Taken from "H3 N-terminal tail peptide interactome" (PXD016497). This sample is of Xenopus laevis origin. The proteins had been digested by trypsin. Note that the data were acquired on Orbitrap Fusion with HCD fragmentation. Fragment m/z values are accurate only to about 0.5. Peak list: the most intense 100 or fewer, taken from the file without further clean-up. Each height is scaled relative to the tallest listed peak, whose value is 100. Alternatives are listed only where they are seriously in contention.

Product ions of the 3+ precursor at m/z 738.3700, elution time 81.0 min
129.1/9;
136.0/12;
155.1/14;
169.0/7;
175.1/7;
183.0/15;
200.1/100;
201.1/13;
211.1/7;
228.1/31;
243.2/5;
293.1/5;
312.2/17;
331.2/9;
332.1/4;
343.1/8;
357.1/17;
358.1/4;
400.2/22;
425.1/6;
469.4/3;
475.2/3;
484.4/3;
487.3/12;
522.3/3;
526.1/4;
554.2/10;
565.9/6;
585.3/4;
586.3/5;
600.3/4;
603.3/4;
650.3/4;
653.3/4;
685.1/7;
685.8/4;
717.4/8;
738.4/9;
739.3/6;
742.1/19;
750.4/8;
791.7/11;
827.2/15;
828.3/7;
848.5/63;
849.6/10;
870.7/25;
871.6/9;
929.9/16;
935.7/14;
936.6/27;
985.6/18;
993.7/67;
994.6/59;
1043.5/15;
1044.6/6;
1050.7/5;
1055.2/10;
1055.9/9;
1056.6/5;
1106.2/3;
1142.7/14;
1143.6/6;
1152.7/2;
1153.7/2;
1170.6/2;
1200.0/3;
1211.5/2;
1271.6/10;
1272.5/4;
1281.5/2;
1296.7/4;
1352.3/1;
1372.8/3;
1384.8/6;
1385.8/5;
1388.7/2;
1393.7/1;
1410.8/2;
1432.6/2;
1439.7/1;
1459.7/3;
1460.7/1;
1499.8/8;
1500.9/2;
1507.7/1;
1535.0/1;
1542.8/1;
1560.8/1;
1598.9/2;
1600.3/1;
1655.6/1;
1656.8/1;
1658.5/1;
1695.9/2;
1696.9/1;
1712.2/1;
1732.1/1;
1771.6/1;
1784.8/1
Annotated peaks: 175.1 -> y1; 331.2 -> y3; 717.4 -> y6; 742.1 -> y13++; 791.7 -> y14++; 827.2 -> y15++; 870.7 -> y16++; 935.7 -> y17++; 993.7 -> y18++; 228.1 -> b2; 343.1 -> b3; 211.1 -> b2-NH3; 200.1 -> a2
Top candidate: NLDMSAVLAEITHTDRDGVR 0.99
Mods: none
Theoretical neutral mass: 2212.0906 Da
Precursor mass error: -1.1 ppm
Matched intensity: 34%
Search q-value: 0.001
Precursor neutral mass: 2212.088 Da
Residues the ladder does not order: N1-L2, L8-T14, D15-D17, G18-V19